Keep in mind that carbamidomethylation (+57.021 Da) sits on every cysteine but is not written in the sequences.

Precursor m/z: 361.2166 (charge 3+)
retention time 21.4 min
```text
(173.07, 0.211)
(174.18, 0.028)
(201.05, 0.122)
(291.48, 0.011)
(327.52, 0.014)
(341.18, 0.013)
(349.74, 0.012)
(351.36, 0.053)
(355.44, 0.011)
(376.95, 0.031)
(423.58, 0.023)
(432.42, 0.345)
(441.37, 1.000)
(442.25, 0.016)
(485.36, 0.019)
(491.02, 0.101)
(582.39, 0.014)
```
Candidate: TVETLHLLR
Match probability: 0.99
Alternatives: none found
Elemental formula: C48H84N14O14; Error: -1.1 ppm; Cleavages seen: 3 of 8; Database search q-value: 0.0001; From protein: Kinetoplast polyadenylation/uridylation factor 1 (10C8.390, Q587F7); Location: 944-952; Species: Trypanosoma brucei; Precursor neutral mass: 1080.628 Da; Stretches of unproven order: T4-R9
Fragment assignments:
| m/z | ion |
|---|---|
| 376.95 | y6(2+) |
| 441.37 | y7(2+) |
| 491.02 | y8(2+) |
| 201.05 | b2 |
| 432.42 | y7-H2O(2+) |
| 173.07 | a2 |

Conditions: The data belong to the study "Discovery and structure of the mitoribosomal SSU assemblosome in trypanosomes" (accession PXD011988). The sample was taken from Trypanosoma brucei brucei TREU927. Sample conditions: strain: TREU927; material: affinity-purified mitoribosomal small subunit assembly intermediate. The sample was digested using trypsin. The spectra were recorded on LTQ Orbitrap Elite. Fragment m/z values are accurate only to about 0.5.